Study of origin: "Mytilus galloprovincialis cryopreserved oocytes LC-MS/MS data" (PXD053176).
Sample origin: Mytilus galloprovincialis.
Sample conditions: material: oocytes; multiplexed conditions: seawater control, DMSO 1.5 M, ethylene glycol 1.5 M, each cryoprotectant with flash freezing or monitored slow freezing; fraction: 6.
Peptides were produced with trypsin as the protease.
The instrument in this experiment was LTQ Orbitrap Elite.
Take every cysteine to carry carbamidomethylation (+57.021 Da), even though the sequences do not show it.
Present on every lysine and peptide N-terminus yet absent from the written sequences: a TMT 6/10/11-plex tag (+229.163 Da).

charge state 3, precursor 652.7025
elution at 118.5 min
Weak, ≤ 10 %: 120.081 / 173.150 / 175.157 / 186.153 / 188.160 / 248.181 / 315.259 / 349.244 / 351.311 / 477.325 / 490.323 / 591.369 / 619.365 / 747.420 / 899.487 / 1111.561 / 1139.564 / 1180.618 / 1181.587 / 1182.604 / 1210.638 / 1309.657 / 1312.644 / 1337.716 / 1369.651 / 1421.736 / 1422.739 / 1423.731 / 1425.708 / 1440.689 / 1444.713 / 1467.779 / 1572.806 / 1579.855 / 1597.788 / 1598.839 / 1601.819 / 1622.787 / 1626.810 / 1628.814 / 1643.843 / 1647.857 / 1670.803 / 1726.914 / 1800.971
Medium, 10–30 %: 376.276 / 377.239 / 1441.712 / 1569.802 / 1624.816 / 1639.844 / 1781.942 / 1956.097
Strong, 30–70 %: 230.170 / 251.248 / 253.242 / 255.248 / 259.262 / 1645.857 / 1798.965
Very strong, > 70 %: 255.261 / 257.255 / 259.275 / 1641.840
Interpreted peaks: nothing assigned
Leading candidate: unknown